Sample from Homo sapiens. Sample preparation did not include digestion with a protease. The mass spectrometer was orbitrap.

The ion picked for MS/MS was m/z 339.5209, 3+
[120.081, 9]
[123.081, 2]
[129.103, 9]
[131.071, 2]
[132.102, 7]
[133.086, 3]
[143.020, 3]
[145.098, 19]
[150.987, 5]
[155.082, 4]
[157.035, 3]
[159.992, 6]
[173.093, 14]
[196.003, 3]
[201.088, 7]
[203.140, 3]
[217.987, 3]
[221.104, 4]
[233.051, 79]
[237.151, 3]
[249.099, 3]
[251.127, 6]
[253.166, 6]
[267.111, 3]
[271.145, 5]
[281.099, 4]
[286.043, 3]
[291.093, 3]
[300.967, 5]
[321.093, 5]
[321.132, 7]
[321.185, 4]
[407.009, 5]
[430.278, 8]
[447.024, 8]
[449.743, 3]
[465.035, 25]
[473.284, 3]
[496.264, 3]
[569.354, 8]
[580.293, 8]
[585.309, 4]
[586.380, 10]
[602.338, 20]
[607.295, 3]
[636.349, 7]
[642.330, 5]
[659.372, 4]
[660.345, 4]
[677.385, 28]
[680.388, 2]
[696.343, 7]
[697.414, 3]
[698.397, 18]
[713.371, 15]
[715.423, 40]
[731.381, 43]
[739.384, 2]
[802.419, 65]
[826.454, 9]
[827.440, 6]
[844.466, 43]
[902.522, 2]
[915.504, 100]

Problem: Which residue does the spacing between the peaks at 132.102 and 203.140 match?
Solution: The residue matching the gap of 71.038 is alanine (A), residue mass 71.037.

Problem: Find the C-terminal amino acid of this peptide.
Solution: L/I, that is, leucine or isoleucine.

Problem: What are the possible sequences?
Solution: TAEERARAL
ID confidence: 99%

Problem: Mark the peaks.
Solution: {"y1": 132.102, "a2": 145.098, "b2-H2O": 155.082, "b2": 173.093, "y2": 203.140, "y4": 430.278, "y8-NH3++": 449.743, "y5-NH3": 569.354, "y5": 586.380, "y6-H2O": 697.414, "y6-NH3": 698.397, "y6": 715.423, "y7-H2O": 826.454, "y7-NH3": 827.440, "y7": 844.466, "y8": 915.504}

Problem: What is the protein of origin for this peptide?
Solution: E3 ubiquitin-protein ligase HERC2 (HERC2, O95714), residues 900 to 908.